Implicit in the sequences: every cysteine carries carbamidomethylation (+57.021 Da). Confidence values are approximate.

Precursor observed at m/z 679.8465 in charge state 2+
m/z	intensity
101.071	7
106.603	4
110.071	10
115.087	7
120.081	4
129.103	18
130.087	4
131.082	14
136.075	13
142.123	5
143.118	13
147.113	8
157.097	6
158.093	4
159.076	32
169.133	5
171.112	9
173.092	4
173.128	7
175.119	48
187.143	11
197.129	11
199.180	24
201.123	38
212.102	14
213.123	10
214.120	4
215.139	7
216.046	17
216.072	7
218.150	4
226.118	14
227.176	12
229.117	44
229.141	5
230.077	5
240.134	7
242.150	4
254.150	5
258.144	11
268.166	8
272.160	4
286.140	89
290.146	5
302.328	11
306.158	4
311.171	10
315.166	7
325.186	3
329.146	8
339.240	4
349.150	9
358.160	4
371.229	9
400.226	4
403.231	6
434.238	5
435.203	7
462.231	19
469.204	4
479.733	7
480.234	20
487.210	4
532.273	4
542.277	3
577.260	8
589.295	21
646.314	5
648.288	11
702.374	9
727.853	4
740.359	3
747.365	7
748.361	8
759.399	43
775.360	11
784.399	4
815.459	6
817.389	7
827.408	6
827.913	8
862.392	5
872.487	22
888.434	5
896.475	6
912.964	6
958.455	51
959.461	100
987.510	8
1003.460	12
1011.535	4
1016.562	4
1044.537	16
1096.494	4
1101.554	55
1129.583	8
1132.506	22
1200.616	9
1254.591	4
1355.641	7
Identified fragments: [(175.12, "y1 +R"), (290.15, "y2 +D"), (403.23, "y3 +L"), (532.27, "y4 +E"), (589.30, "y5 +G"), (702.37, "y6 +L"), (759.40, "y7 +G"), (872.49, "y8 +L"), (987.51, "y9 +D"), (1044.54, "y10 +G"), (1101.55, "y11 +G"), (1200.62, "y12 +V"), (159.08, "b2 +SA"), (258.14, "b3 +V"), (315.17, "b4 +G"), (487.21, "b6 +GD"), (158.09, "y1-NH3"), (542.28, "y11-H2O 2+"), (240.13, "b3-H2O"), (469.20, "b6-H2O"), (131.08, "a2"), (214.12, "int(VGG)"), (230.08, "int(GGD)"), (286.14, "int(GDL)"), (329.15, "int(VGGD)"), (358.16, "int(ELD)")]
Candidate peptides: {"SAVGGDLGLGELDR": "99%"}
Modifications: none; Calculated monoisotopic mass: 1357.6838 Da; Cleavages seen: 12 of 13; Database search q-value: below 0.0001; Organism: Giardia duodenalis; Precursor neutral mass: 1357.678 Da; Order taken from the database: S1-A2

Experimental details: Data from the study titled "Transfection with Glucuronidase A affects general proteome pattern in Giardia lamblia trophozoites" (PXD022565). This sample is of Giardia duodenalis assemblage B origin. Recorded for this sample: strain: WBC6; material: trophozoites; genotype: wild type (untransfected); medium: modified TYI-S-33. The digestion used trypsin. How were the spectra acquired? On Q Exactive HF, using HCD.